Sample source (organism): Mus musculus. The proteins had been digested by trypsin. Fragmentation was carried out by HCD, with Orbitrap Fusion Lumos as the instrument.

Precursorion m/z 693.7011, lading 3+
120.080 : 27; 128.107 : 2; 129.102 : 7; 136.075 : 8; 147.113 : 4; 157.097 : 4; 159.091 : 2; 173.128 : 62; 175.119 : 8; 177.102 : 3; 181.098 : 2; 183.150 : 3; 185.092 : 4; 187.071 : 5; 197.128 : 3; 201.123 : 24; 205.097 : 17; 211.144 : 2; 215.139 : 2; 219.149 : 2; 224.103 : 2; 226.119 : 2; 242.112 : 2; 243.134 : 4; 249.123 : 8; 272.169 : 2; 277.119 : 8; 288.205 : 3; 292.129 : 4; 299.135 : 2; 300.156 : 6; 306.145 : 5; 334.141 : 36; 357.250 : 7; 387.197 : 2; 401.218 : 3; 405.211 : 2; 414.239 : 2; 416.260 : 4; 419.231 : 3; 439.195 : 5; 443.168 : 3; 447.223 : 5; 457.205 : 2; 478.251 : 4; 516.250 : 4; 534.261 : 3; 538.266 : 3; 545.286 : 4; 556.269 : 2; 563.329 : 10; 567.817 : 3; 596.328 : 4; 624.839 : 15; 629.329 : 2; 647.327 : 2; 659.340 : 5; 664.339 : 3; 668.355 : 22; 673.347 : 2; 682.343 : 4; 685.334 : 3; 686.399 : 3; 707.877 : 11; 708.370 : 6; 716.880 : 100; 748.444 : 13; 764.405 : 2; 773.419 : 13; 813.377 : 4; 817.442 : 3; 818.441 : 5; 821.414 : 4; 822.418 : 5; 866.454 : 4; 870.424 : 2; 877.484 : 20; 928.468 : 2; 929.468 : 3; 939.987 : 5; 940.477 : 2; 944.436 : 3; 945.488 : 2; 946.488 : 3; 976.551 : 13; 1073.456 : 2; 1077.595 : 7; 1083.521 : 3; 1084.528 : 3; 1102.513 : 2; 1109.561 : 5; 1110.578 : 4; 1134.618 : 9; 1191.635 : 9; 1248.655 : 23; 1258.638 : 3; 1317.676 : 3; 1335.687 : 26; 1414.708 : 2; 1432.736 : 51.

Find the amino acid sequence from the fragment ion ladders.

Since the precursor at m/z 693.7011 has charge 3+, its neutral mass is 2078.081 Da.

The y series is read from the C-terminus and starts from water plus a proton (19.018):
y1 175.119: +156.101 = R
y2 288.205: +113.086 = L/I
y3 416.260: +128.055 = Q
y4 563.329: +147.069 = F
y5 748.444: +185.115 = K(+57.02)
y6 877.484: +129.040 = E
y7 976.551: +99.067 = V
y8 1077.595: +101.044 = T
y9 1134.618: +57.023 = G
y10 1191.635: +57.017 = G
y11 1248.655: +57.020 = G
y12 1335.687: +87.032 = S
y13 1432.736: +97.049 = P
The whole peptide (MH+) lies 646.35 above the last y ion, matching a gap of unknown composition

Reading from the N-terminal end, the b series starts at a proton (1.007):
b2 201.123: +200.116 = a gap that could be L/I + S, or T + V
b4 405.211: +204.088 = a gap that could be F + G
b5 534.261: +129.050 = E
b6 647.327: +113.066 = L/I

Combined: (200.116 Da)(204.088 Da)ELPSGGGTVEK[Carbamidomethyl]FQLR. These steps give only the mass of each gap. Read L as L or I.

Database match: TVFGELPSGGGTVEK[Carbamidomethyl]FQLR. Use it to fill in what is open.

Gap 200.116 -> TV (200.116)
Gap 204.088 -> FG (204.090)
Whole peptide: calculated 2078.080 Da, measured 2078.081.

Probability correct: 0.90
Fragment assignments:
- 120.080: imm(F)
- 157.097: PS-28 internal
- 173.128: a2
- 175.119: y1
- 177.102: FG-28 internal
- 183.150: LP-28 internal
- 185.092: PS internal
- 187.071: GE internal
- 201.123: b2
- 205.097: FG internal
- 211.144: LP internal
- 215.139: EL-28 internal
- 224.103: PSG-18 internal
- 242.112: PSG internal
- 243.134: EL internal
- 288.205: y2
- 299.135: PSGG internal
- 300.156: GEL internal
- 334.141: FGE internal
- 387.197: b4-18
- 405.211: b4
- 416.260: y3
- 447.223: FGEL internal
- 457.205: PSGGGT internal
- 516.250: b5-18
- 534.261: b5
- 563.329: y4
- 567.817: y9^2
- 596.328: y10^2
- 624.839: y11^2
- 629.329: b6-18
- 647.327: b6
- 659.340: y12-18^2
- 668.355: y12^2
- 707.877: y13-18^2
- 708.370: y13-17^2
- 716.880: y13^2
- 748.444: y5
- 764.405: y14-18^2
- 773.419: y14^2
- 866.454: y16^2
- 870.424: b9-18
- 877.484: y6
- 939.987: y17^2
- 976.551: y7
- 1077.595: y8
- 1134.618: y9
- 1191.635: y10
- 1248.655: y11
- 1317.676: y12-18
- 1335.687: y12
- 1432.736: y13